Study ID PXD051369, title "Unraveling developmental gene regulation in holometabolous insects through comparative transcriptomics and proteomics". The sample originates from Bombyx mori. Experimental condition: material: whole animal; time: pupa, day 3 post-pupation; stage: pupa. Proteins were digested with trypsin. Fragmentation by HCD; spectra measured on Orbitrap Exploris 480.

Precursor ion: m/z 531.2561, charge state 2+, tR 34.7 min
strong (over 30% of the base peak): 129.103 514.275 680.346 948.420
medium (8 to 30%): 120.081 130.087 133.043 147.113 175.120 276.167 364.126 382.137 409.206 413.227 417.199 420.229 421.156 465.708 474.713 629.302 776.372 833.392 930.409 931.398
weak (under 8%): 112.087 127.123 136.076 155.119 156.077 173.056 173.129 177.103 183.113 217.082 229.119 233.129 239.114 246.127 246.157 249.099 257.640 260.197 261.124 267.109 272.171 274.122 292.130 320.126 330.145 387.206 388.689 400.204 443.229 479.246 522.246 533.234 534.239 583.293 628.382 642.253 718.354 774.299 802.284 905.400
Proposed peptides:
1. IN(deam)GFDTHTR - secure, 99%
Chemical formula: C45H68N14O16; Calculated monoisotopic mass: 1060.4938 Da; Share of listed intensity explained: 53%; Measured neutral mass: 1060.498 Da
Annotation: 948.420 = y8+, 514.275 = y4+, 833.392 = y7+, 629.302 = y5+, 120.081 = Imm-F, 474.713 = y8++, 175.120 = y1+, 931.398 = y8-NH3+, 776.372 = y6+, 417.199 = y7++, 276.167 = y2+, 930.409 = y8-H2O+, 413.227 = y3+, 465.708 = y8-H2O++, 217.082 = internal DT, 388.689 = y6++, 229.119 = b2+, 320.126 = internal N(deam)GF, 522.246 = p-H2O++, 112.087 = Imm-R-NH3, 239.114 = internal TH, 173.056 = internal N(deam)G, 257.640 = y4++